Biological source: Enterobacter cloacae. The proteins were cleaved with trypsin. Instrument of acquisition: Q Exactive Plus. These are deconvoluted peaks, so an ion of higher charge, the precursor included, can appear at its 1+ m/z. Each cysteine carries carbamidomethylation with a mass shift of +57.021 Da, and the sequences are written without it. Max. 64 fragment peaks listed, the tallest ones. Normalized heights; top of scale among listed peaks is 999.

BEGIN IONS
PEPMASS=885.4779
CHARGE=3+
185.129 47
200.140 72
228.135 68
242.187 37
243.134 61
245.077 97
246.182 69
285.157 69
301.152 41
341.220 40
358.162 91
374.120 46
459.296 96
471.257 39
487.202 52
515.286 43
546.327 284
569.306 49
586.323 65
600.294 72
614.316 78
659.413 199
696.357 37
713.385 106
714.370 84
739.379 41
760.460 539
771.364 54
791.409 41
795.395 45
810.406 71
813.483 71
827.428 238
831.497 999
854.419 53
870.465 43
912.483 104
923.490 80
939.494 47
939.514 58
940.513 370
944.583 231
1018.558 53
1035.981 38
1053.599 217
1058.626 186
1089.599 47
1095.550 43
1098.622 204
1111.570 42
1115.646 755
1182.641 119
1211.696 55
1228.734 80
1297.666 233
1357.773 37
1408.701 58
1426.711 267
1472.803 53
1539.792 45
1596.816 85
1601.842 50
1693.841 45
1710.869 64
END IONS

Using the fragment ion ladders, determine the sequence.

The precursor's neutral mass is 2653.412 Da, given m/z 885.4779 and charge 3+.

Take water plus a proton (19.018) as the start and read the y series from the C-terminus:
y2 246.182: +227.164 = possibly K + V
y4 459.296: +213.114 = possibly G + R, or N + V
y5 546.327: +87.031 = S
y6 659.413: +113.086 = L/I
y7 760.460: +101.047 = T
y8 831.497: +71.037 = A
y9 944.583: +113.086 = L/I
y10 1058.626: +114.043 = N
y11 1115.646: +57.020 = G
y12 1228.734: +113.088 = L/I
y13 1357.773: +129.039 = E
y14 1472.803: +115.030 = D
y15 1601.842: +129.039 = E
Intact peptide (MH+) less the final y ion: 1052.58 = a stretch of undetermined residues

Reading from the N-terminal end, the b series starts at a proton (1.007):
b2 242.187: +241.180 = possibly K + L/I
b(n) 614.316: +372.129 = a stretch of undetermined residues
b(n) 713.385: +99.069 = V
b(n) 827.428: +114.043 = N
b(n) 940.513: +113.085 = L/I
b(n) 1053.599: +113.086 = L/I
b(n) 1182.641: +129.042 = E
b(n) 1297.666: +115.025 = D
b(n) 1426.711: +129.045 = E
b(n) 1539.792: +113.081 = L/I
b(n) 1596.816: +57.024 = G
b(n) 1710.869: +114.053 = N

Partial sequence: [241.180][372.129]VNLLEDELGNLATLS[213.114][227.164]. Read L as L or I.

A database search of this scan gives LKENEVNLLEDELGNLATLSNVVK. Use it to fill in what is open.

LK weighs 241.179, for the gap of 241.180.
ENE weighs 372.128, for the gap of 372.129.
NV weighs 213.111, for the gap of 213.114.
VK weighs 227.163, for the gap of 227.164.
Peptide mass: 2653.417 Da (calculated).

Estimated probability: 0.99
Identified fragments:
internal LA 185.129
internal NL-CO 200.140
internal NL 228.135
b2 242.187
internal LE 243.134
internal ED 245.077
y2 246.182
internal LGN 285.157
internal SNV 301.152
internal NLL 341.220
internal LED 358.162
internal EDE 374.120
y4 459.296
internal LEDE 487.202
y5 546.327
a5 586.323
b5 614.316
y6 659.413
b6-NH3 696.357
b6 713.385
y7 760.460
b7-NH3 810.406
y8-H2O 813.483
b7 827.428
y8 831.497
b16++ 912.483
b8-NH3 923.490
b8 940.513
y9 944.583
b9 1053.599
y10 1058.626
y11-NH3 1098.622
y11 1115.646
b10 1182.641
y12-NH3 1211.696
y12 1228.734
b11 1297.666
y13 1357.773
b12-H2O 1408.701
b12 1426.711
y14 1472.803
b13 1539.792
b14 1596.816
y15 1601.842
b15-NH3 1693.841
b15 1710.869